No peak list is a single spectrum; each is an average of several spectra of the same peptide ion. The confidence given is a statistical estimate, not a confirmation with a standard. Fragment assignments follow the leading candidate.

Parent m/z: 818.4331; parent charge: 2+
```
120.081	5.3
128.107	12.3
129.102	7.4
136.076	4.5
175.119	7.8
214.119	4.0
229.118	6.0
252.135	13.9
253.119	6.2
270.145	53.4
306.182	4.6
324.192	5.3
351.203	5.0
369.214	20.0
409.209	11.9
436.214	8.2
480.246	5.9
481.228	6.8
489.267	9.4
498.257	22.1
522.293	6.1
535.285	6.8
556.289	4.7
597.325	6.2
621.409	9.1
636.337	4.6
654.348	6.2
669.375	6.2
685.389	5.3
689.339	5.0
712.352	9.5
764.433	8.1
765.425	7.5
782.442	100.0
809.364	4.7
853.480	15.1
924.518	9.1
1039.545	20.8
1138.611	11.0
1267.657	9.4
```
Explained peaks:
mz,ion
489.267,y4
685.389,y6
782.442,y7
853.480,y8
924.518,y9
1039.545,y10
1138.611,y11
1267.657,y12
270.145,b2
369.214,b3
498.257,b4
597.325,b5
712.352,b6
129.102,y1-H2O
764.433,y7-H2O
252.135,b2-H2O
253.119,b2-NH3
351.203,b3-H2O
480.246,b4-H2O
481.228,b4-NH3
128.107,a1
214.119,int NV
229.118,int VE
409.209,int PPVD
522.293,int PPVDL
636.337,int PPVDLN
765.425,y7-H2O iso1
Rank 1: [+42.0106]-LNVEVDAAPPVDLNK
Chance of being right: 0.99
Mods: acetylation on the N-terminus
Elemental formula: C72H118N18O25
Theoretical neutral mass: 1634.8516 Da
Matched intensity: 84%
Backbone bonds with an ion: 9 of 14

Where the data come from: Sample source (organism): Homo sapiens. Method used for fragmentation: HCD.